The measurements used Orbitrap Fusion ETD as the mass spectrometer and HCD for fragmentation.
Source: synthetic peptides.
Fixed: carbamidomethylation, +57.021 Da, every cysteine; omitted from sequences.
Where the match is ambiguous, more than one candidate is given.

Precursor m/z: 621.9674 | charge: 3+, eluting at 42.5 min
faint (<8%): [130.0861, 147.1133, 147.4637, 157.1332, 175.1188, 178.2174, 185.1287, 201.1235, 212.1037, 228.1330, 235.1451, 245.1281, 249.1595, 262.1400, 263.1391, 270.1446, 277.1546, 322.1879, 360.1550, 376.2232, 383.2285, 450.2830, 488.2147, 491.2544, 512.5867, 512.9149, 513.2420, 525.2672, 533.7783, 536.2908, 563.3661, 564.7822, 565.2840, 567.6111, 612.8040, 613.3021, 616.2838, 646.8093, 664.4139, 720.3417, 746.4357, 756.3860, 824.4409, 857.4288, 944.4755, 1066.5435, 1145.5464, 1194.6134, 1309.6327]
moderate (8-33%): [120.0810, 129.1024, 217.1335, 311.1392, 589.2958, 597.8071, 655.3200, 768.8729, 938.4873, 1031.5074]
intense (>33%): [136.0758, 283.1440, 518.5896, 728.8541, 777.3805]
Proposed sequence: YFPFDQQNCTLKFR (confidence 99%)
PTMs: only the fixed ones; Monoisotopic mass: 1862.8774 Da; Precursor mass error: +1.6 ppm
Peak labels: 120.0810 imm. F | 136.0758 imm. Y | 175.1188 y1 | 217.1335 y3-NH3^2 | 245.1281 internal-FP | 283.1440 a2 | 311.1392 b2 | 322.1879 y2 | 360.1550 internal-PFD | 450.2830 y3 | 488.2147 internal-PFDQ | 518.5896 y12^3 | 525.2672 y8-NH3^2 | 533.7783 y8^2 | 563.3661 y4 | 567.6111 y13^3 | 589.2958 y9-NH3^2 | 597.8071 y9^2 | 646.8093 y10-NH3^2 | 655.3200 y10^2 | 664.4139 y5 | 720.3417 y11-NH3^2 | 728.8541 y11^2 | 768.8729 y12-NH3^2 | 777.3805 y12^2 | 824.4409 y6 | 938.4873 y7 | 1066.5435 y8 | 1194.6134 y9 | 1309.6327 y10